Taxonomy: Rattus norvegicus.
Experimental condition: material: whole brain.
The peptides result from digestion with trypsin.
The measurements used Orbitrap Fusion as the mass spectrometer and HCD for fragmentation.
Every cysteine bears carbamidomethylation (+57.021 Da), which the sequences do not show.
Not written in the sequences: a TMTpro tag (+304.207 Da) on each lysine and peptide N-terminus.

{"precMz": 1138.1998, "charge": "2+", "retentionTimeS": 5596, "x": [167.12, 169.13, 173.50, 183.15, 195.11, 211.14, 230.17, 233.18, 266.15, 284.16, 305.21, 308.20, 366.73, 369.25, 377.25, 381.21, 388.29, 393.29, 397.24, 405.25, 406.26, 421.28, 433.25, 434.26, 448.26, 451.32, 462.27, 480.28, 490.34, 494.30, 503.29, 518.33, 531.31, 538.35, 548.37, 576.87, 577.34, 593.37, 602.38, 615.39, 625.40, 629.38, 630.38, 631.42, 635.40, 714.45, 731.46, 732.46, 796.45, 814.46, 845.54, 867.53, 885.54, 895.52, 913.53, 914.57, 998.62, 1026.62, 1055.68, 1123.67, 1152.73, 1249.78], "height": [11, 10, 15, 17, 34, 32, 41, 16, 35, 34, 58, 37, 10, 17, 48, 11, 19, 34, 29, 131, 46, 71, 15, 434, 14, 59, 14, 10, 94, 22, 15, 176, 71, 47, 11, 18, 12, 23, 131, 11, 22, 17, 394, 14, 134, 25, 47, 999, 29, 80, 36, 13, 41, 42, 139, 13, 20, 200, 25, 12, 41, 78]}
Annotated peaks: y1 at 451.32, y2 at 538.35, y3 at 635.40, y4 at 732.46, y5 at 845.54, y7 at 1055.68, y8 at 1152.73, y8^2 at 576.87, y9 at 1249.78, y9^2 at 625.40, b1 at 434.26, b2 at 531.31, b3 at 630.38, b5 at 814.46, b6 at 913.53, b7 at 1026.62, b8 at 1123.67, y4-18 at 714.45, b5-18 at 796.45, b6-18 at 895.52, a1 at 406.26, a3 at 602.38, a6 at 885.54, a7 at 998.62, internal-PP-28 at 167.12, internal-LP-28 at 183.15, internal-PP at 195.11, internal-LP at 211.14, internal-VPS-18 at 266.15, internal-VPS at 284.16, internal-LPP at 308.20, internal-PVPS at 381.21, internal-PSVL at 397.24, internal-LPPP at 405.25, internal-PPLI at 421.28, internal-PVPSV at 480.28, internal-PSVLP at 494.30, internal-PPPLI at 518.33, internal-PVPSVL at 593.37, internal-PPPLIP at 615.39, cleaved tag at 305.21
Candidate sequences: {"EPVPSVLPPPLIPPSK": "very strong, 99%"}
Modified residues: only the fixed ones
Chemical formula: C96[13C]14H181N19[15N]4O27
Precursor error: +0.1 ppm
Matched intensity: 89%
Bond coverage: 13 of 15
Source protein: Epidermal growth factor receptor substrate 15-like 1 (Eps15l1, A0A8I6A726)
Precursor neutral mass: 2274.385 Da
Order not fixed by the main ion series: P4-S5, P10-L11